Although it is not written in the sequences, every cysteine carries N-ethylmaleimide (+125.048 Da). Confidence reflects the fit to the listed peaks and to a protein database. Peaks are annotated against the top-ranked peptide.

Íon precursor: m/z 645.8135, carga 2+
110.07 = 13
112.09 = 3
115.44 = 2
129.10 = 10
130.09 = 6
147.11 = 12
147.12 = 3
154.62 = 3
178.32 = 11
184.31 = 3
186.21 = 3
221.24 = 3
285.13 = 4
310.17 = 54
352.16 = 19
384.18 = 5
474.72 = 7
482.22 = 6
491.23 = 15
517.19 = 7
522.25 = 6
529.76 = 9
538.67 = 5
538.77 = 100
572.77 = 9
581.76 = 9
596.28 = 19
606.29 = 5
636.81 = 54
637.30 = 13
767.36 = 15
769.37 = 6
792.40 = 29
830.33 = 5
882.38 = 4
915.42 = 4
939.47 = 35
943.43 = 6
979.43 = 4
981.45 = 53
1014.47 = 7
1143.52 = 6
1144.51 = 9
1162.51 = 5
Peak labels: 147.11 = y_1 +K, 310.17 = y_2 +Y, 522.25 = y_4 +PD, 792.40 = y_6 +NR, 939.47 = y_7 +F, 538.77 = y_8++ +H, 596.28 = y_9++ +D, 352.16 = b_3 +VDH, 769.37 = b_6 +FNR, 981.45 = b_8 +PD, 491.23 = b_8++, 1144.51 = b_9 +Y, 129.10 = y_1-H2O, 130.09 = y_1-NH3, 529.76 = y_8-H2O++, 482.22 = b_8-H2O++, 636.81 = prec-H2O++, 637.30 = prec-NH3++, 285.13 = internal HF, 110.07 = imm(H), 112.09 = imm(R-NH3)
Sequence: VDHFNRPDYK
Confidence in the match: 99%
Elemental formula: C58H83N17O17
Calculated monoisotopic mass: 1289.6153 Da
Precursor error: -2.2 ppm
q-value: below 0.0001
From protein: BY PROTMAP: gi|472588457|gb|EMS25929.1| CRAL/TRIO domain-containing protein [Rhodosporidium toruloides NP11] gi|647396249|emb|CDR38273.1| RHTO0S03e07294g1_1 [Rhodosporidium toruloides] (FGENESH: predicted gene_1.565, A0A0K3C4X5)
Residues: 50-59
Organism: Rhodotorula toruloides
Measured neutral mass: 1289.612 Da
Peptide ends: one end was not made by the enzyme
Residues the ladder does not order: N5-R6, P7-D8

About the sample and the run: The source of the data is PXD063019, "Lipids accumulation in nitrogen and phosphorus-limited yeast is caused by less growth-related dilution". The study covers Yarrowia lipolytica and Rhodotorula toruloides. Conditions of this sample: strain: IFO0880; material: cells; method: label-free data-dependent acquisition, Orbitrap Fusion Lumos. The peptides come from proteins digested with trypsin. The technique used to fragment the peptides was HCD.